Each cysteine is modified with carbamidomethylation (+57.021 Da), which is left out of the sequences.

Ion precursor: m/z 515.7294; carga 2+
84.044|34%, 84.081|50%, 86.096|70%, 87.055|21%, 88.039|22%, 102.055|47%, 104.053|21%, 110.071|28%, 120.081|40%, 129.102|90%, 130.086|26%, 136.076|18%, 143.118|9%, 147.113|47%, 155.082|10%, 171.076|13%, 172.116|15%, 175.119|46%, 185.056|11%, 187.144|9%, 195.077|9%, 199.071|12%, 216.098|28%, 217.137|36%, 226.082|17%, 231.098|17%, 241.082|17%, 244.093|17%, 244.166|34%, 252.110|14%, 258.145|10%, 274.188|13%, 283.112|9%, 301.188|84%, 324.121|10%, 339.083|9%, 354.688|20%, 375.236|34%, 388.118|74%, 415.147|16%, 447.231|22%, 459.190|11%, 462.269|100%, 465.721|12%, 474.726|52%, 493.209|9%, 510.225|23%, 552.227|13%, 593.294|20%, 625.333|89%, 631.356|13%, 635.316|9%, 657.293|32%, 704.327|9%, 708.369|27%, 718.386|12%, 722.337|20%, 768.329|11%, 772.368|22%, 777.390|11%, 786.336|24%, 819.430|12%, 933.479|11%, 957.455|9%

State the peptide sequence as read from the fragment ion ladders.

The precursor's neutral mass is 1029.444 Da, given m/z 515.7294 and charge 2+.

Start at 19.018 (water plus a proton) and follow the y series from the C-terminus:
y1 175.119: +156.101 = R
y2 274.188: +99.069 = V
y3 375.236: +101.048 = T
y4 462.269: +87.033 = S
y5 625.333: +163.064 = Y
y6 772.368: +147.035 = M(+15.99)
Beyond the last y ion, up to the whole peptide (MH+): 258.08 = a mass that would fit E + E

So far the sequence reads <gap 258.08>M(ox)YSTVR, with masses in place of the unread parts.

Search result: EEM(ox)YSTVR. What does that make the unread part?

- EE: calculated 258.085, observed 258.08
Total: 1029.444 Da calculated, 1029.444 Da from the precursor.

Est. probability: 0.99
Fragment ions: 84.044 (E-H2O immonium), 102.055 (a1), 104.053 (M immonium), 136.076 (Y immonium), 175.119 (y1), 231.098 (a2), 241.082 (b2-H2O), 274.188 (y2), 375.236 (y3), 388.118 (b3-H2O), 462.269 (y4), 625.333 (y5), 708.369 (y6-CH4SO), 772.368 (y6)